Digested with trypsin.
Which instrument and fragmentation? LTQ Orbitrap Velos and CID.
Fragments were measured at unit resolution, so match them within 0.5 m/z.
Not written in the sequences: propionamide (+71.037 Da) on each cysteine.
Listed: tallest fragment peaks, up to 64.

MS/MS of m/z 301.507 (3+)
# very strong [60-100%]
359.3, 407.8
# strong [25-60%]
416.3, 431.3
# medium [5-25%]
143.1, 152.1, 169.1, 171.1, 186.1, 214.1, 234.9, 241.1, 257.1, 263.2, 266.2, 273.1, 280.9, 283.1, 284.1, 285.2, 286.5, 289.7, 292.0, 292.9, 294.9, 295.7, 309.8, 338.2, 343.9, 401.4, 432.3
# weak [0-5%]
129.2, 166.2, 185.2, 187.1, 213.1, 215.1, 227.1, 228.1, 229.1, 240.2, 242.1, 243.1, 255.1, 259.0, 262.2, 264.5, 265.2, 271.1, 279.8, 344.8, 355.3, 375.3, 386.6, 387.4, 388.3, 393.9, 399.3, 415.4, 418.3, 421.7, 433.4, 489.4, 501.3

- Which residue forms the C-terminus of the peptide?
  Lysine, symbol K.

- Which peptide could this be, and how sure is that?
  ANVSLDRK (prob. 99%)

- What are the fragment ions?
  359.3 = y6^2 | 416.3 = y7^2 | 309.8 = y5^2 | 152.1 = y2^2 | 186.1 = b2 | 266.2 = y4^2 | 418.3 = y3